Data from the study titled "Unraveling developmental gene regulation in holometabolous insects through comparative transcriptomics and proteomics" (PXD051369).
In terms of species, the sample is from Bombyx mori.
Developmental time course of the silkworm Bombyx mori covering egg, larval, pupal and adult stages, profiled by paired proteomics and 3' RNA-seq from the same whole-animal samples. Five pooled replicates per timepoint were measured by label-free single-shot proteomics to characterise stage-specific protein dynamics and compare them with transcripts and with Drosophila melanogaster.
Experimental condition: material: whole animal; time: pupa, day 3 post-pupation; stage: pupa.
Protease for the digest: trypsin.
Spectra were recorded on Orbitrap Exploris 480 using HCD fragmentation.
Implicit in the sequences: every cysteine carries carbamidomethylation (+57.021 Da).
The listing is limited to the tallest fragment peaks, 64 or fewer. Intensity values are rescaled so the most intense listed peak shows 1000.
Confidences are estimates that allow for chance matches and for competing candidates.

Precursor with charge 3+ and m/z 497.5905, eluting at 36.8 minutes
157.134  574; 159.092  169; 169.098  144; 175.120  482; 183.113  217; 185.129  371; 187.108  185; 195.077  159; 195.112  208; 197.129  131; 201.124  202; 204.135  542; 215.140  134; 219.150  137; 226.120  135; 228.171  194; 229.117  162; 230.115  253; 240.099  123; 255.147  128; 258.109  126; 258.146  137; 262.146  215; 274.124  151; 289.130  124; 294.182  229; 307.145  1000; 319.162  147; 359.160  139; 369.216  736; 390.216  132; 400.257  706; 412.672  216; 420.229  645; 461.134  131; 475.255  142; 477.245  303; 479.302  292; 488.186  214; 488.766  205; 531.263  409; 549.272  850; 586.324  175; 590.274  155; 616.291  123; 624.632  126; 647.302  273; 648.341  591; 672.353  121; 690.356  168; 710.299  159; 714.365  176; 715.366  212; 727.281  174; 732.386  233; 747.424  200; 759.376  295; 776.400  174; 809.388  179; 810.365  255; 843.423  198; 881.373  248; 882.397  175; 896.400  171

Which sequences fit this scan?
VKTQEEQVELCK
Conf.: 99%

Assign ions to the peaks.
307.145 y2, 549.272 y4, 420.229 y3, 648.341 y5, 531.263 y4-H2O, 759.376 y6-NH3, 715.366 b6, 843.423 b7, 228.171 b2, 586.324 b5, 776.400 y6, 359.160 int. TQE

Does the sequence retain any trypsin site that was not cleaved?
After K2; 1 in total.

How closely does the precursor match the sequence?
The expected m/z is 497.5888, making the error +3.4 ppm.

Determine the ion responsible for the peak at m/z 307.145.
You are looking at y2 at m/z 307.145, which corresponds to the last 2 residues (CK), charge 1+.

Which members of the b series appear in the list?
b2, b5, b6 and b7.